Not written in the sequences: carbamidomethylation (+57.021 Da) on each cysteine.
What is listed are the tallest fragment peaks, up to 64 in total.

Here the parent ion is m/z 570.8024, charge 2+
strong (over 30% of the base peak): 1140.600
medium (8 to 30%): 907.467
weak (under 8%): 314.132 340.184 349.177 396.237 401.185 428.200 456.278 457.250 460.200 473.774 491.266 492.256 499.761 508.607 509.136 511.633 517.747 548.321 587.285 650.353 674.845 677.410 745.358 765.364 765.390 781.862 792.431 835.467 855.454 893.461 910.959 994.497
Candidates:
1. AAPRPLADDSK: near certain, 99%
Modified residues: none | Elemental formula: C48H81N15O17 | Calculated mass: 1139.5935 Da | Precursor mass error: -2.8 ppm | Backbone bonds with an ion: 6 of 10 | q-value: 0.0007 | Protein match: Type IV secretory pathway, VirB10 channel protein (CCNA_02504, A0A0H3C993)
Fragment matches: y3 = 349.177; y7 = 745.358; y9 2+ = 499.761; b4 = 396.237; b7 = 677.410; b8 = 792.431; b9 = 907.467; b10 = 994.497; p = 1140.600

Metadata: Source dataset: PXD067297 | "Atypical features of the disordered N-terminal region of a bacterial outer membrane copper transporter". The sample was sourced from Caulobacter vibrioides NA1000. Conditions of this sample: strain: NA1000; medium: PYE. Cleavage enzyme: trypsin. Instrument = timsTOF Pro.